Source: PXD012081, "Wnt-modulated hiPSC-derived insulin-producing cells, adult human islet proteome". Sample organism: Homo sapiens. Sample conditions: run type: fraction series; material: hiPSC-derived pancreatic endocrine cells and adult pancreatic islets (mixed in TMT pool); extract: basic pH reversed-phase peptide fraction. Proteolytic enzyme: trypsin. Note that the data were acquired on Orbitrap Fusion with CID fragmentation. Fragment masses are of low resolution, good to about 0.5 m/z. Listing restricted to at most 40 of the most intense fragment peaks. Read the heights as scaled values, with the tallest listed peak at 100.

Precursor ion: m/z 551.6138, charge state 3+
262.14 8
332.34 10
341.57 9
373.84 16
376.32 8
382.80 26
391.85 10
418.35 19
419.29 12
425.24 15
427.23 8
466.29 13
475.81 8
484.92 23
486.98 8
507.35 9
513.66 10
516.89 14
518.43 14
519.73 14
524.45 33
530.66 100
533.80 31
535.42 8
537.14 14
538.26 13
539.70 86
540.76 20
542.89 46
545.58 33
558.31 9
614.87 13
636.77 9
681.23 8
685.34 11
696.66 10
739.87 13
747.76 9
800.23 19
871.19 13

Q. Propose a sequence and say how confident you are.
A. (tmt)-VHGGTTADM(ox)IYSR, 99%

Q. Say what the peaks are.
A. y2 (262.14), b6-H2O²⁺ (382.80), b6²⁺ or y6-H2O²⁺ (391.85), b7-H2O²⁺ (418.35), y3 (425.24), b2 (466.29), b8-H2O²⁺ (475.81), b8²⁺ (484.92), y8²⁺ (486.98), y9²⁺ (537.14), y4 (538.26), prec-H2O³⁺ (545.58), b9²⁺ (558.31), b10²⁺ (614.87), b5 (681.23), y5 (685.34), b11²⁺ (696.66), b12²⁺ (739.87), y6 (800.23)